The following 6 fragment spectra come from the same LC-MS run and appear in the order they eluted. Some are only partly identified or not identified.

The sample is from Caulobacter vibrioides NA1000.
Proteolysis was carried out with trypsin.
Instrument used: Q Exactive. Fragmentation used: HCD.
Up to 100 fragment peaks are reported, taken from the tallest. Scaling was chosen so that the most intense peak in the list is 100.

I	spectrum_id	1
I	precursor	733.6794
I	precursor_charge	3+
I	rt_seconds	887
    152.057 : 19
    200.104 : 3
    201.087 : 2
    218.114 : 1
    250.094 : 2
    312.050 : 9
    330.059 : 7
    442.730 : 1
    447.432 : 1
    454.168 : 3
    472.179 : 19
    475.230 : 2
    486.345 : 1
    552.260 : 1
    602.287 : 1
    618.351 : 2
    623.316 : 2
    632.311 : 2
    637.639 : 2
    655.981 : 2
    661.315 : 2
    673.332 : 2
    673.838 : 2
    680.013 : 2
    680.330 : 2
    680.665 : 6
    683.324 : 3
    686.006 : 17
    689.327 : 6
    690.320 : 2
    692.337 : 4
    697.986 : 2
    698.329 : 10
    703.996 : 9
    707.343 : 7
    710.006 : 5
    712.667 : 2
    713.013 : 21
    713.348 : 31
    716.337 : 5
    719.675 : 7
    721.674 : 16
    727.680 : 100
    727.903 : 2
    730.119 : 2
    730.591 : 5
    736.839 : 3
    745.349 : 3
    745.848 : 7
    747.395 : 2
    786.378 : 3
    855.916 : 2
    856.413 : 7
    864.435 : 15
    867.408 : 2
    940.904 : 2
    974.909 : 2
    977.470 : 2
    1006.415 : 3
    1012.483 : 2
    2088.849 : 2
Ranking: {"[+27.9949]-DRGDRPERPREDFGAQAQA": 0.40}
Labelled peaks: [(200.10, "y2-H2O"), (201.09, "y2-NH3"), (218.11, "y2"), (454.17, "b4-H2O"), (472.18, "b4"), (623.32, "b10-H2O++"), (632.31, "b10++"), (673.33, "y12++"), (673.84, "y12++ M+1"), (686.01, "y18+++"), (692.34, "y7"), (727.68, "parent-H2O+++"), (745.35, "b12-H2O++"), (745.85, "b12-NH3++"), (786.38, "y14++"), (855.92, "y15-NH3++"), (856.41, "b14++"), (864.44, "y15++")]

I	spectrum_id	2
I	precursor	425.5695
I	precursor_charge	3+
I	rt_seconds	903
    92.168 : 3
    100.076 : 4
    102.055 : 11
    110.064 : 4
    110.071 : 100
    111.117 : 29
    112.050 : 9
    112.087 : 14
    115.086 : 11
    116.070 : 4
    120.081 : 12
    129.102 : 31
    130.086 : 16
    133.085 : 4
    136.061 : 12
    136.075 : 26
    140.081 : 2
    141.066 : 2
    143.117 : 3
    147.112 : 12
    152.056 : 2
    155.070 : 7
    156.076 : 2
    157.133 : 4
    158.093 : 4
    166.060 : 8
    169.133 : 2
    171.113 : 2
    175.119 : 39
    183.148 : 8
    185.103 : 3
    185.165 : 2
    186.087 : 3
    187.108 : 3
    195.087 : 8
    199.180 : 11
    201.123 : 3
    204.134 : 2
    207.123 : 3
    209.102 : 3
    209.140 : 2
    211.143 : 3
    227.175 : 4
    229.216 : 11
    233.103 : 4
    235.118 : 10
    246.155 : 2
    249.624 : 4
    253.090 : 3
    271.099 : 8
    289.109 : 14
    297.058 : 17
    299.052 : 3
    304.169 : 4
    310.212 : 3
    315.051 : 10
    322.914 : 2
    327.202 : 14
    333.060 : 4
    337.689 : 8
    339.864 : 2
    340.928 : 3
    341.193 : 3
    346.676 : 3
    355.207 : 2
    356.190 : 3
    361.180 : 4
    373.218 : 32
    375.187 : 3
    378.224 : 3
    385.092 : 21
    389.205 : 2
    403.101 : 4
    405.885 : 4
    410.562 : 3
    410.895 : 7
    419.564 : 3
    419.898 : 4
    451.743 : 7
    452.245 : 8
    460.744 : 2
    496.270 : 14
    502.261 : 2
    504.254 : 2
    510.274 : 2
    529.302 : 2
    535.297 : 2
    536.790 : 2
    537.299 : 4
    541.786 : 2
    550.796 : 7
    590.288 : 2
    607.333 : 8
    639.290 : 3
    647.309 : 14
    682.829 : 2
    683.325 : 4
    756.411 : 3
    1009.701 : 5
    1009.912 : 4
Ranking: {"[+27.9949]-RVAYRVEPTR": 0.80}
Labelled peaks: [(102.06, "imm. E"), (112.09, "imm. R-NH3"), (136.08, "imm. Y"), (158.09, "y1-NH3"), (175.12, "y1"), (185.10, "b1"), (337.69, "b5++"), (355.21, "b3"), (356.19, "y3-NH3"), (373.22, "y3"), (378.22, "b6-H2O++"), (419.56, "parent-H2O+++"), (419.90, "parent-NH3+++"), (451.74, "b7++"), (452.25, "b7++ M+1"), (460.74, "y7++"), (496.27, "y8++"), (502.26, "y4"), (536.79, "y9-H2O++"), (541.79, "b9-H2O++"), (550.80, "b9++"), (756.41, "b6-NH3")]

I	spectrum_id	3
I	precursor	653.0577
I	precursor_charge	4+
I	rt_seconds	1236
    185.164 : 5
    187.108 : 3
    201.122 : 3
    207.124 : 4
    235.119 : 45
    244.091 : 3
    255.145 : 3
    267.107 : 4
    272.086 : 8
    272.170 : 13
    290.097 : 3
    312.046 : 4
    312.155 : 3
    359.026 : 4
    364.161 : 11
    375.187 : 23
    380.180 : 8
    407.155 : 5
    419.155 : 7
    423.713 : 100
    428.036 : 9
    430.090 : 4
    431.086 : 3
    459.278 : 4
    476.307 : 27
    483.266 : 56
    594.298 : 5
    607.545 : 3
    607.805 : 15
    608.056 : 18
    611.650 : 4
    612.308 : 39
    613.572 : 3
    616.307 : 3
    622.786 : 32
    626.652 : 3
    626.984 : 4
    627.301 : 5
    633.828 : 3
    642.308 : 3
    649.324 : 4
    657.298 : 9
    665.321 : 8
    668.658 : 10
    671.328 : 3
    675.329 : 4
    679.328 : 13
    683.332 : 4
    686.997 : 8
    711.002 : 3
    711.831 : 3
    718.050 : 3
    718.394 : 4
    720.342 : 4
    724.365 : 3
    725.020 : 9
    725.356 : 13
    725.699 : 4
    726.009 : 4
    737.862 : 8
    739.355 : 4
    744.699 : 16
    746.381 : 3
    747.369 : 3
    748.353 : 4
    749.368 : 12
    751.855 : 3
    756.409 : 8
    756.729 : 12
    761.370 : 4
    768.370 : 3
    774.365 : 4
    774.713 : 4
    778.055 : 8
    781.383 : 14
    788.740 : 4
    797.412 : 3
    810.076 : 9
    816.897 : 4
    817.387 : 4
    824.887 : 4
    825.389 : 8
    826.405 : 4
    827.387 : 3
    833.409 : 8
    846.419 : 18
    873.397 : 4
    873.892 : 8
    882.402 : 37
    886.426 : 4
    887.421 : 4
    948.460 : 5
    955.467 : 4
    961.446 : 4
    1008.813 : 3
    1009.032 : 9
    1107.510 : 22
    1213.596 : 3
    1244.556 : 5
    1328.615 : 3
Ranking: {"[+27.9949]-SSSFNTGRIEHIYQDPHEPNPR": 0.85}
Mods: formylation on the N-terminus | Calculated mass: 2608.2055 Da | Bond coverage: 11 of 21
Labelled peaks: [(207.12, "int(PH-CO)"), (235.12, "int(PH)"), (244.09, "int(QD)"), (255.15, "y2-NH3"), (267.11, "int(EH)"), (272.09, "b3-H2O"), (272.17, "y2"), (290.10, "b3"), (364.16, "int(PHE)"), (375.19, "y6++"), (407.16, "int(YQD)"), (419.16, "b4-H2O"), (423.71, "y7++"), (483.27, "y4"), (594.30, "y5-H2O"), (612.31, "y5"), (622.79, "b11++"), (679.33, "b12++"), (683.33, "y11++"), (725.02, "y18+++"), (725.36, "y18+++ M+1"), (749.37, "y6"), (751.86, "y12++"), (824.89, "b14++"), (846.42, "y7"), (873.40, "b15-H2O++"), (873.89, "b15-NH3++"), (882.40, "b15++"), (961.45, "y8"), (1107.51, "b10"), (1244.56, "b11")]

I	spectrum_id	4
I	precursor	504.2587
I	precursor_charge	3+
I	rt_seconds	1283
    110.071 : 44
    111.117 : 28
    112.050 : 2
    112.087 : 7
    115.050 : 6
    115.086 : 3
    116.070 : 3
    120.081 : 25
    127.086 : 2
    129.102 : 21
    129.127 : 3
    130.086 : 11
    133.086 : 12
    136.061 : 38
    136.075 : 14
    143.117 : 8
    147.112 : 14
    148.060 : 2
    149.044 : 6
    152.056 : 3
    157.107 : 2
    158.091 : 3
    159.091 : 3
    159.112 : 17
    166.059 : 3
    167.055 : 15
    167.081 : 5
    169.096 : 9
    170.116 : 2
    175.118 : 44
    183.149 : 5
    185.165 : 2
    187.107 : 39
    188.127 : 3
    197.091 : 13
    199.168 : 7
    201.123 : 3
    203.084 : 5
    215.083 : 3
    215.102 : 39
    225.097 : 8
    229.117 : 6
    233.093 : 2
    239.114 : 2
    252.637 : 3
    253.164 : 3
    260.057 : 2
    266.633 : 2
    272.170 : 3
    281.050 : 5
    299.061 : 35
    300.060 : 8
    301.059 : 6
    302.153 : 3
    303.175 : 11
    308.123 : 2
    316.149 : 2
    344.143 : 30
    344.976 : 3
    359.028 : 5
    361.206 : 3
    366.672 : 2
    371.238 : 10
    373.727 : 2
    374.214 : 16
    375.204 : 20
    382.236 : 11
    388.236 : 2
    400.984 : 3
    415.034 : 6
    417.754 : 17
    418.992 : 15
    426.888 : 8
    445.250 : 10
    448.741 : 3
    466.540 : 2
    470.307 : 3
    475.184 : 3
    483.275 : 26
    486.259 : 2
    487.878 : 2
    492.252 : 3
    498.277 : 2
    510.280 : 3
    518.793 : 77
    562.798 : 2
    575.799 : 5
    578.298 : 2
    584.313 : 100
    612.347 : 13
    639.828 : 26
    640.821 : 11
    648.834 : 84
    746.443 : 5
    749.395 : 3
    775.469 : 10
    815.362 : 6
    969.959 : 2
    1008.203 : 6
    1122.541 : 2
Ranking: {"[+27.9949]-SVEMAMAHRVPVR": 0.80, "S[+27.9949]VEMAMAHRVPVR": 0.05}
Labelled peaks under the best match: [(110.07, "imm. H"), (112.09, "imm. R-NH3"), (157.11, "y1-H2O"), (158.09, "y1-NH3"), (175.12, "y1"), (187.11, "a2"), (197.09, "b2-H2O"), (201.12, "int(VE-CO)"), (203.08, "int(MA)"), (215.10, "b2"), (229.12, "int(VE)"), (316.15, "a3"), (344.14, "b3"), (371.24, "y3"), (373.73, "y6-NH3++"), (382.24, "y6++"), (417.75, "y7++"), (470.31, "y4"), (475.18, "b4"), (483.28, "y8++"), (510.28, "y9-NH3++"), (518.79, "y9++"), (575.80, "y10-NH3++"), (584.31, "y10++"), (639.83, "y11-H2O++"), (648.83, "y11++"), (746.44, "y6-NH3")]

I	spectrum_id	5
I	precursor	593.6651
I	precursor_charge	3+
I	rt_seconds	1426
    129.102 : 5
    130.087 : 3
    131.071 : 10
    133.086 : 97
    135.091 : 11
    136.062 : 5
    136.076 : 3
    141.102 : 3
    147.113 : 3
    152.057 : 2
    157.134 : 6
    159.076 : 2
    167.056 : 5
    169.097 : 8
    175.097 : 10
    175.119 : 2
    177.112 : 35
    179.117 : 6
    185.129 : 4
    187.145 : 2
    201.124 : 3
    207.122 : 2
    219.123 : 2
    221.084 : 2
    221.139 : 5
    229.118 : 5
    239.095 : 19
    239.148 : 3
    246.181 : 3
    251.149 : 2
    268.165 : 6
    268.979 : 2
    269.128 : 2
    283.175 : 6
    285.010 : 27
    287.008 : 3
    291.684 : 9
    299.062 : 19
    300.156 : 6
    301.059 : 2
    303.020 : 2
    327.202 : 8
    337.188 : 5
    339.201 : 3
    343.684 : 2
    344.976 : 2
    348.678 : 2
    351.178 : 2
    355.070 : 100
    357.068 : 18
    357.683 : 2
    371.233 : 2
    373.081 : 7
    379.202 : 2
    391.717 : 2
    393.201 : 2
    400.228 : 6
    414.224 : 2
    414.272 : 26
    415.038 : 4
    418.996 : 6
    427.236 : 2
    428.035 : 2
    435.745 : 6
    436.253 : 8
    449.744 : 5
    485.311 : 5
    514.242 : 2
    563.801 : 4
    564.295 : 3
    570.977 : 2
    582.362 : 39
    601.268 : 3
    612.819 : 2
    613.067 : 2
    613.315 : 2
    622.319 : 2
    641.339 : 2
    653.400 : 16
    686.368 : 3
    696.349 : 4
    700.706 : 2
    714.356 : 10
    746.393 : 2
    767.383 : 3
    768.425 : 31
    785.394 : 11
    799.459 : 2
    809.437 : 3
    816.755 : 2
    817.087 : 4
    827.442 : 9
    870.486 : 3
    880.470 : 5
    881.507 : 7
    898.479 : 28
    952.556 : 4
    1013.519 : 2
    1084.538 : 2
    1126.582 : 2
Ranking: {"K[+27.9949]GHYSLLAIDAPAPAVK": 0.35, "[+27.9949]-KGHYSLLAIDAPAPAVK": 0.30}
Labelled peaks under the best match: [(129.10, "a1"), (130.09, "y1-NH3"), (136.08, "imm. Y"), (147.11, "y1"), (246.18, "y2"), (268.17, "int(PAV)"), (291.68, "y6++"), (300.16, "int(AID)"), (327.20, "y7++"), (337.19, "int(APAP)"), (339.20, "int(APAV)"), (348.68, "b6-H2O++"), (351.18, "b3"), (357.68, "b6++"), (414.22, "b7++"), (414.27, "y4"), (436.25, "int(PAPAV)"), (449.74, "b8++"), (485.31, "y5"), (514.24, "b4"), (563.80, "b10++"), (582.36, "y6"), (601.27, "b5"), (653.40, "y7"), (696.35, "b6-H2O"), (714.36, "b6"), (768.43, "y8"), (809.44, "b7-H2O"), (827.44, "b7"), (870.49, "a8"), (880.47, "b8-H2O"), (881.51, "y9"), (898.48, "b8"), (952.56, "y10"), (1126.58, "b10")]

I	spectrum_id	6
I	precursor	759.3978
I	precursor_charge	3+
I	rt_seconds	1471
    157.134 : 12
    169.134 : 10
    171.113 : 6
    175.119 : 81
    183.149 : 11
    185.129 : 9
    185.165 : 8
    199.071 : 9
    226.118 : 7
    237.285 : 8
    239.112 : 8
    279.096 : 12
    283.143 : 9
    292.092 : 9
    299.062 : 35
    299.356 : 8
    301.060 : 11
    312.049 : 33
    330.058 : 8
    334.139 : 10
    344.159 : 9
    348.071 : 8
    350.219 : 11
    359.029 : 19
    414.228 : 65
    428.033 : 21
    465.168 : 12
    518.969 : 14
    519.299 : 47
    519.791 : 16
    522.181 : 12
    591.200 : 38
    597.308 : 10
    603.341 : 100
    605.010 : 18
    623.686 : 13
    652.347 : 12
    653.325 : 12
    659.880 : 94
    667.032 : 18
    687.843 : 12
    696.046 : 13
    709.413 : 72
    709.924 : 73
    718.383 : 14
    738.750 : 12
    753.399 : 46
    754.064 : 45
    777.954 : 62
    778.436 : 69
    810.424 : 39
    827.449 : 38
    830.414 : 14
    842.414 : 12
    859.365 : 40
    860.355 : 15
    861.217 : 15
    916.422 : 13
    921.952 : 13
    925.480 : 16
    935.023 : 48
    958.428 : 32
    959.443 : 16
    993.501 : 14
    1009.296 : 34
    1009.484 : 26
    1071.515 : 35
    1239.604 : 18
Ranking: {"[+27.9949]-YSEGGSIHVLPAPIPNAVRDR": 0.85}
Mods: formylation on the N-terminus | Calculated mass: 2275.1709 Da | Bond coverage: 11 of 20
Labelled peaks: [(171.11, "int(AV)"), (175.12, "y1"), (279.10, "b2"), (283.14, "int(PNA)"), (350.22, "int(IHV)"), (414.23, "y7++"), (465.17, "b4"), (519.30, "y9++"), (522.18, "b5"), (591.20, "b6-H2O"), (603.34, "y11++"), (623.69, "y18+++"), (659.88, "y12++"), (709.41, "y13++"), (753.40, "parent-H2O+++"), (777.95, "y14++"), (810.42, "y7-NH3"), (827.45, "y7"), (859.37, "b8"), (935.02, "y18++"), (958.43, "b9"), (1071.52, "b10"), (1239.60, "b12")]